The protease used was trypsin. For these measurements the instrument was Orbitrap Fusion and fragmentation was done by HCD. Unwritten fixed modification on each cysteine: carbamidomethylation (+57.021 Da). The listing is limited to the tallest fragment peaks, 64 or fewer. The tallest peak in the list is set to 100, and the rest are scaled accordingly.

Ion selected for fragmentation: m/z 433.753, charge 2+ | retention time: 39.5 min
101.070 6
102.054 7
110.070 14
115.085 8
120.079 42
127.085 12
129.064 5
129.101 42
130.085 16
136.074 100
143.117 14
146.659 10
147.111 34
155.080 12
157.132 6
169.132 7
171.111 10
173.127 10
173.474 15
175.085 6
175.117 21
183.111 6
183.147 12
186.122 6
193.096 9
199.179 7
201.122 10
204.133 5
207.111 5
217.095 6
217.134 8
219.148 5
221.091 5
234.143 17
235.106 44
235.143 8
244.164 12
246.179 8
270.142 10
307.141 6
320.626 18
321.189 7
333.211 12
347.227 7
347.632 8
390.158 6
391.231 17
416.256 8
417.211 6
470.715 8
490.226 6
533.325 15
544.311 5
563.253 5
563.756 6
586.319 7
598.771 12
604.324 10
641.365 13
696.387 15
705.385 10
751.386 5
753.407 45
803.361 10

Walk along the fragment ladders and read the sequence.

For the precursor at m/z 433.753 in charge state 2+, the neutral mass is 865.491 Da.

y series, read from the C-terminus, starting from water plus a proton (19.018):
y1 147.111: +128.093 = K
y2 246.179: +99.068 = V
y3 333.211: +87.032 = S
y5 533.325: +200.114 = a gap, perhaps L/I + S, or T + V
y6 696.387: +163.062 = Y
y7 753.407: +57.020 = G
From the end of the y ladder to the whole peptide (MH+): 113.09 = L/I

These singly charged ions give only part of the sequence: LGY<200.114>SVK. Each L may be isoleucine.

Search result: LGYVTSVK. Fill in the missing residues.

200.114 = VT (calculated 200.116)
Its calculated mass is 865.491 Da, and the precursor gives 865.491.

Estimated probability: 99%
Fragment assignments:
136.074 immonium Y
753.407 y7
129.101 y1-H2O
147.111 y1
130.085 y1-NH3
533.325 y5
696.387 y6
143.117 a2
333.211 y3
171.111 b2
246.179 y2